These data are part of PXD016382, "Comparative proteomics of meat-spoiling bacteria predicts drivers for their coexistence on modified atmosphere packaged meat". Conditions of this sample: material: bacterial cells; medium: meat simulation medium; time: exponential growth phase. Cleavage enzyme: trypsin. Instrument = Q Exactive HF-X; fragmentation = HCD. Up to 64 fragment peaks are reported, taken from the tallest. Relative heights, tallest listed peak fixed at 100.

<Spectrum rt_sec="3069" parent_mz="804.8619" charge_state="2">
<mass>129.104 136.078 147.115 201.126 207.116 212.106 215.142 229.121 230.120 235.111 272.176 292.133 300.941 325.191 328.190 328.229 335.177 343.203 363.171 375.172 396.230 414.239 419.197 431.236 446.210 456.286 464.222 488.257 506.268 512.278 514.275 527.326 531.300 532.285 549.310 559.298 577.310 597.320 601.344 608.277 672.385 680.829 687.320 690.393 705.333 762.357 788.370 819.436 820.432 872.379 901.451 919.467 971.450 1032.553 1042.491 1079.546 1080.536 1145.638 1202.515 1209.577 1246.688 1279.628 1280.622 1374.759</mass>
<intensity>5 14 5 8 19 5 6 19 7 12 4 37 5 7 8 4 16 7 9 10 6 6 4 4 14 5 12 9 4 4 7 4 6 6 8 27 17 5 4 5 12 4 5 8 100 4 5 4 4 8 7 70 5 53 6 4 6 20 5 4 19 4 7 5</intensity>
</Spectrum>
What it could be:
1) GVSYC[+57.0215]AVC[+57.0215]DGAFFR - strong
Precursor mass error: +14.4 ppm
Matched intensity: 7%
Cleavages seen: 5 of 13
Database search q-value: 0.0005
Stretches of unproven order: G1-Y4, C8-D9, G10-R14
Assigned peaks:
597.320 → y5
872.379 → y7 +C[+57.0215]D
971.450 → y8 +V
1042.491 → y9 +A
1202.515 → y10 +C[+57.0215]
129.104 → a2
136.078 → imm. Y
Another precursor seems to contribute: AYGATLILTPGSEGMK, 2+, precursor 804.93. Ions: y1 147.115, b2 235.111, b3 292.133, y3 335.177, b4 363.171, b5 464.222, y6 608.277, b7 690.393, y7 705.333, y9 919.467, y10 1032.553, b12 1145.638, y12 1246.688